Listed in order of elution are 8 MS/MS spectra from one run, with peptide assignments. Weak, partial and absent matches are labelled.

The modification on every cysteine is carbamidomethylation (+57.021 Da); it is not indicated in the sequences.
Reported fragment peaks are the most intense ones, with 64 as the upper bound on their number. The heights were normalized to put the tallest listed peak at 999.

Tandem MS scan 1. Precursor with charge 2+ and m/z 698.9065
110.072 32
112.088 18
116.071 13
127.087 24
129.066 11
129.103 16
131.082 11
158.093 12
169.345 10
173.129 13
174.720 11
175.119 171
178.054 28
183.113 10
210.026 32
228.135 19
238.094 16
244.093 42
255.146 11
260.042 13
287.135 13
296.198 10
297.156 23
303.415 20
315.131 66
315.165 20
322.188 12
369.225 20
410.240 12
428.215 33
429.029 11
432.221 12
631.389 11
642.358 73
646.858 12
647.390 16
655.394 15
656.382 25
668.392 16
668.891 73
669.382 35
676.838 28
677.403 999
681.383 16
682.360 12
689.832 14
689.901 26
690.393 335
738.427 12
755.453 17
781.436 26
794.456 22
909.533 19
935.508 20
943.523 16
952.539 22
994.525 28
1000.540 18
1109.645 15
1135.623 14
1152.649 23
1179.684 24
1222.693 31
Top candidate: GAVSIK(+43.01)RPLGAER 90%
Mods: carbamylation on K6; Precursor error: +2.7 ppm; Backbone bonds with an ion: 6 of 12; Order not shown by the fragments: G1-A2, I5-R7, P8-L9, G10-E12
Identified fragments: {"parent-NH3++": 690.393, "y1": 175.119, "y6": 642.358, "b12": 1222.693, "parent-H2O++": 689.901, "y7-NH3": 781.436, "y10-NH3": 1152.649, "b4-H2O": 297.156, "y8-NH3": 952.539, "b4": 315.165, "b7-H2O++": 369.225, "b3": 228.135, "imm R-NH3": 112.088, "b7": 755.453, "y2-NH3": 287.135, "y4": 432.221, "b5-H2O": 410.240, "b7-NH3": 738.427, "y1-NH3": 158.093, "b2": 129.066}

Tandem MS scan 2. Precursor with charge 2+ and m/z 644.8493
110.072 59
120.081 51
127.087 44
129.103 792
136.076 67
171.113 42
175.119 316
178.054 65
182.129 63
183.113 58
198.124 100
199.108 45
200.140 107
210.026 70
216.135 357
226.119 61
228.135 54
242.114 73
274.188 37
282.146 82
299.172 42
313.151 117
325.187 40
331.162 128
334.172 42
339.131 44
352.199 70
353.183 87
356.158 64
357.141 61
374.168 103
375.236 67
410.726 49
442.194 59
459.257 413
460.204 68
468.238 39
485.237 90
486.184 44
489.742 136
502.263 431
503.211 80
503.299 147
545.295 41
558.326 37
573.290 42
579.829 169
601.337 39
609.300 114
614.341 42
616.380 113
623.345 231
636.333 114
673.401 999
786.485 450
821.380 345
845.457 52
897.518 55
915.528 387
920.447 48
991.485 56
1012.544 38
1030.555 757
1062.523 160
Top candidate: (+43.01)-SKDEIGIQTVR 65% or SK(+43.01)DEIGIQTVR 20%
Identified fragments under the best match: {"y6": 673.401, "y9": 1030.555, "y7": 786.485, "y8": 915.528, "y1": 175.119, "y10++": 579.829, "y4": 503.299, "parent-NH3++": 636.333, "y5": 616.380, "b3": 374.168, "b4": 503.211, "b2-NH3": 242.114, "y3": 375.236, "b3-H2O": 356.158, "b3-NH3": 357.141, "y8-H2O": 897.518, "b4-NH3": 486.184, "internal-GIQ": 299.172, "internal-IG": 171.113, "y9-H2O": 1012.544, "y2": 274.188}

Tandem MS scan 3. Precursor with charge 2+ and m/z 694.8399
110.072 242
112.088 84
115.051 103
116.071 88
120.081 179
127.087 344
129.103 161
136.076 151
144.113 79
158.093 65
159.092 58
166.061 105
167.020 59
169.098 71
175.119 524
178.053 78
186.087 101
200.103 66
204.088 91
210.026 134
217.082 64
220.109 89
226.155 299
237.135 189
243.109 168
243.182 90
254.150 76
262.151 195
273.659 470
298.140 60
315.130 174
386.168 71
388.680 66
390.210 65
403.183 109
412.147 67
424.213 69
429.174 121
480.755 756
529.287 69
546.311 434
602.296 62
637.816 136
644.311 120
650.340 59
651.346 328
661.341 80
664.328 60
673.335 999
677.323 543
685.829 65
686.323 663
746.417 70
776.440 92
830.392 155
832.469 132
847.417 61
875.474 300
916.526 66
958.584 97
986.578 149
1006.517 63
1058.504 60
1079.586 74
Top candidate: (+43.01)-AAGADLWDGSARR 85%
Mods: carbamylation on the N-terminus; Precursor error: +4.3 ppm; Backbone bonds with an ion: 8 of 12; Order not shown by the fragments: A4-D5, G9-R12
Identified fragments: {"y8++": 480.755, "parent-NH3++": 686.323, "y1": 175.119, "y5": 546.311, "internal-AGAD": 315.130, "b3": 243.109, "y7-NH3": 830.392, "y12++": 637.816, "b5": 429.174, "y6-NH3": 644.311, "b1": 115.051, "b2": 186.087, "imm R-NH3": 112.088, "y6": 661.341, "y7++": 424.213, "y5-NH3": 529.287, "internal-AGA": 200.103, "a2": 158.093, "parent-H2O++": 685.829, "y11++": 602.296, "y7": 847.417, "y9-NH3": 1058.504, "imm W": 159.092}

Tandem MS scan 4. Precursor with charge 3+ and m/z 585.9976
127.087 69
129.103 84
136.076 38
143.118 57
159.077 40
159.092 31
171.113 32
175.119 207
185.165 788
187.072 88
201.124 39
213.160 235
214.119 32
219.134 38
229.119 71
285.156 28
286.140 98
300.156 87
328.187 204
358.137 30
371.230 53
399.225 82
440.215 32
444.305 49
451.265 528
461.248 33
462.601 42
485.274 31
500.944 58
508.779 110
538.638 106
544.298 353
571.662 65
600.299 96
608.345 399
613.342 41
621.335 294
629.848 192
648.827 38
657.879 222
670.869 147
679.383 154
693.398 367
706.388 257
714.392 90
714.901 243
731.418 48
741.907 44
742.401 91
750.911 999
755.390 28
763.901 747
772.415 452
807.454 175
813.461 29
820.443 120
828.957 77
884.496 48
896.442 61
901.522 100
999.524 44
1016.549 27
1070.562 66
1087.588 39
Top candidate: VLDAVK(+43.01)ADAVTGELRR 85%
Mods: carbamylation on K6; Precursor error: +4.0 ppm; Backbone bonds with an ion: 11 of 15; Order not shown by the fragments: A9-V10, T11-E13, L14-R15
Identified fragments: {"a2": 185.165, "y14-NH3++": 763.901, "y8++": 451.265, "y14++": 772.415, "y10++": 544.298, "y11-NH3++": 621.335, "y13-NH3++": 706.388, "y13++": 714.901, "b2": 213.160, "y1": 175.119, "b3": 328.187, "y11++": 629.848, "y12++": 679.383, "y12-NH3++": 670.869, "y15-NH3++": 820.443, "y9++": 508.779, "y8": 901.522, "internal-DAV": 286.140, "y6-NH3": 714.392, "internal-DA": 187.072, "internal-LDA": 300.156, "b4": 399.225, "y15++": 828.957, "internal-LD": 229.119, "y10-NH3": 1070.562, "internal-AV-CO": 143.118, "a4": 371.230, "y3": 444.305, "y8-NH3": 884.496, "y6": 731.418, "y9-NH3": 999.524, "y5-NH3": 613.342, "internal-TG": 159.077, "y10": 1087.588, "internal-VT": 201.124, "internal-AV": 171.113, "y7-NH3": 813.461, "y9": 1016.549}

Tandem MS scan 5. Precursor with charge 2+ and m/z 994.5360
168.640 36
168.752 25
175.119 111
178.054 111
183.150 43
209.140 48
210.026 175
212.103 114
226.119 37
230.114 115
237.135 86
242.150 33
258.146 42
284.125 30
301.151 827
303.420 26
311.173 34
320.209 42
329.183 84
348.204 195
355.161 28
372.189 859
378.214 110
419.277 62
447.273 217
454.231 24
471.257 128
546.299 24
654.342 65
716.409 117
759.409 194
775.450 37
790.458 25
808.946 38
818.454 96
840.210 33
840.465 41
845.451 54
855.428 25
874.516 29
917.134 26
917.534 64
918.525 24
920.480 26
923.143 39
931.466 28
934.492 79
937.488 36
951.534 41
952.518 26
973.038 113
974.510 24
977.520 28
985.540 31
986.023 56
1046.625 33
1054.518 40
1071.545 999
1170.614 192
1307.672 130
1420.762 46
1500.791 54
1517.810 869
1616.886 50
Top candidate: (+43.01)-SVAAVPLHVPEEGLGVNTR 90%
Mods: carbamylation on the N-terminus; Precursor error: +4.4 ppm; Backbone bonds with an ion: 12 of 18; Order not shown by the fragments: S1-V2, P10-E11, G13-L14, G15-T18
Identified fragments: {"y10": 1071.545, "y14": 1517.810, "b4": 372.189, "b3": 301.151, "internal-VPLH": 447.273, "internal-PLH": 348.204, "y14++": 759.409, "y11": 1170.614, "y12": 1307.672, "b5": 471.257, "y7": 716.409, "b2": 230.114, "b2-H2O": 212.103, "y1": 175.119, "b8": 818.454, "internal-HV": 237.135, "y12++": 654.342, "parent-NH3++": 986.023, "y14-NH3": 1500.791, "y8": 845.451, "y15": 1616.886, "internal-HV-CO": 209.140, "y13": 1420.762, "y10-NH3": 1054.518, "y15++": 808.946, "internal-VAA": 242.150, "a8": 790.458, "y5": 546.299}

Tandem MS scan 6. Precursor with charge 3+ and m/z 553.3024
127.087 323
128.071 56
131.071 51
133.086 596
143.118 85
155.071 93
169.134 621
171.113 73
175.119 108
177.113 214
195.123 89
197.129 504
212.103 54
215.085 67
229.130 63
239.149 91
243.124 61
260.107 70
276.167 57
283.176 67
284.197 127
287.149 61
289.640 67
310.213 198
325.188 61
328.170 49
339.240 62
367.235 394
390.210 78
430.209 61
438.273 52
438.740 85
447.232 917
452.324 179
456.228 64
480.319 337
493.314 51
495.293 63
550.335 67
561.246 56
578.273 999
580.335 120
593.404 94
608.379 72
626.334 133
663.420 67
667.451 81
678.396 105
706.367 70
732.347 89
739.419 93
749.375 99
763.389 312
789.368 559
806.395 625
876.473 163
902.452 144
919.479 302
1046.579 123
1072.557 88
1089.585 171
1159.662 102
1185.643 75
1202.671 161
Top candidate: AGMPVLGIIGK(+43.01)MGNTR 90%
Mods: carbamylation on K11; Precursor error: +3.0 ppm; Backbone bonds with an ion: 12 of 15; Order not shown by the fragments: A1-M3, P4-V5
Identified fragments: {"y5": 578.273, "y4": 447.232, "y7": 806.395, "internal-PV-CO": 169.134, "y7-NH3": 789.368, "internal-PV": 197.129, "internal-PVLG": 367.235, "internal-PVLGI": 480.319, "y8": 919.479, "internal-PVL": 310.213, "y10": 1089.585, "y11": 1202.671, "y8-NH3": 902.452, "b7": 626.334, "internal-LGI": 284.197, "y1": 175.119, "y6": 749.375, "internal-PVLGII": 593.404, "b8": 739.419, "y6-NH3": 732.347, "y10-NH3": 1072.557, "internal-LG-CO": 143.118, "y3": 390.210, "y11-NH3": 1185.643, "internal-LG": 171.113, "b3": 260.107, "y5++": 289.640, "b5": 456.228, "internal-GK(+43.01)": 229.130, "y4-NH3": 430.209, "y2": 276.167, "y5-NH3": 561.246, "internal-MPV": 328.170}

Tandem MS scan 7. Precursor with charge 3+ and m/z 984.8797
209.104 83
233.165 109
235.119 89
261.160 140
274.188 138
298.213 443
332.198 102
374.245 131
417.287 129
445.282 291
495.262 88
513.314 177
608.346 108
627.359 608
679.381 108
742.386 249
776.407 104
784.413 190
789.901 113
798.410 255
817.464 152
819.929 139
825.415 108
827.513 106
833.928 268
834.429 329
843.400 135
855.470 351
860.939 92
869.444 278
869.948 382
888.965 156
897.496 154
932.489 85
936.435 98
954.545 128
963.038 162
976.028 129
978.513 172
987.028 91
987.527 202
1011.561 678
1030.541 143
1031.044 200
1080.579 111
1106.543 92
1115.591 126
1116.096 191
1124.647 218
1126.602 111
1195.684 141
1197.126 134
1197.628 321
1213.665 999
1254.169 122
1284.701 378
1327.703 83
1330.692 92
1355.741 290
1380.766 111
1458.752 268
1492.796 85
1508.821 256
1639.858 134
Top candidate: AILFLYAVSPVHMGAGQAIGVIDNPIQR as its M+2 isotope 99%
Mods: none; Backbone bonds with an ion: 18 of 27; Order not shown by the fragments: A1-L3, A7-V8, P10-V11, G14-A15, G16-Q17, P25-R28
Identified fragments: {"y9": 1011.561, "y5": 627.359, "b3": 298.213, "b17-NH3++": 869.948, "y7": 855.470, "y23++ isotope": 1197.628, "b4": 445.282, "y15": 1508.821, "y6": 742.386, "y10": 1124.647, "y19++ isotope": 987.527, "y20++ isotope": 1031.044, "y22++ isotope": 1116.096, "y4": 513.314, "y17++": 888.965, "y20++": 1030.541, "y11": 1195.684, "internal-LF": 261.160, "y23++": 1197.126, "y16": 1639.858, "internal-ILF": 374.245, "a4": 417.287, "y8": 954.545, "y22++": 1115.591, "y13": 1380.766, "internal-LF-CO": 233.165, "y19++": 987.028, "internal-FLYA": 495.262}

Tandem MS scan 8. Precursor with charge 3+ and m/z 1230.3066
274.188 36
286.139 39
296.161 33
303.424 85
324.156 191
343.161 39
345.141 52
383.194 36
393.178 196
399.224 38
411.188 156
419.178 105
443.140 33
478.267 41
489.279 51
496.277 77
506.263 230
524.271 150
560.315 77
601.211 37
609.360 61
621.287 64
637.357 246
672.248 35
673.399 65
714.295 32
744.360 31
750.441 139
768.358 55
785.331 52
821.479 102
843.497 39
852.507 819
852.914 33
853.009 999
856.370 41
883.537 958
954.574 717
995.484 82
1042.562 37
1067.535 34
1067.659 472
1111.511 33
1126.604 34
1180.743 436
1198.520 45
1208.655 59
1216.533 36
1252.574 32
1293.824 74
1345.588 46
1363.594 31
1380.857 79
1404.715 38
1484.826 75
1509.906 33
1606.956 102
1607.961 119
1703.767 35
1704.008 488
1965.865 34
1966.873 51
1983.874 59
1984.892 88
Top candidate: IDDETGTAADGGLFYTENLPPESILIAPILASQVR as its M+2 isotope 90%
Mods: none; Backbone bonds with an ion: 15 of 34; Order not shown by the fragments: I1-L13, Y15-L19, P28-I29, S32-Q33, V34-R35
Identified fragments: {"y16++ isotope": 853.009, "y8": 883.537, "y16++": 852.507, "y9": 954.574, "y16": 1704.008, "y10": 1067.659, "y11": 1180.743, "internal-PPESIL": 637.357, "internal-PPE": 324.156, "internal-PPES": 411.188, "internal-PPESI": 524.271, "y15 isotope": 1607.961, "y15": 1606.956, "b19 isotope": 1984.892, "y13": 1380.857, "y5": 560.315, "y12": 1293.824, "y6": 673.399, "b19": 1983.874, "internal-TEN": 345.141, "b8-H2O": 785.331, "b19-NH3": 1966.873, "y4": 489.279, "b14-H2O": 1345.588, "b13-H2O": 1198.520, "b9-H2O": 856.370, "y16-H2O++": 843.497, "internal-DGGL": 343.161, "b13": 1216.533, "y2": 274.188, "b19-H2O": 1965.865, "y14": 1509.906, "b7-H2O": 714.295, "b14": 1363.594}

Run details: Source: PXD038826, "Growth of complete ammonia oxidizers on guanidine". Sample source (organism): Candidatus Nitrospira inopinata. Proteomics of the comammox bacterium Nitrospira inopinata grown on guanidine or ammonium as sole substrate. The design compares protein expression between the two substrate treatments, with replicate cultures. enzyme=trypsin. Acquired on Q Exactive HF with HCD.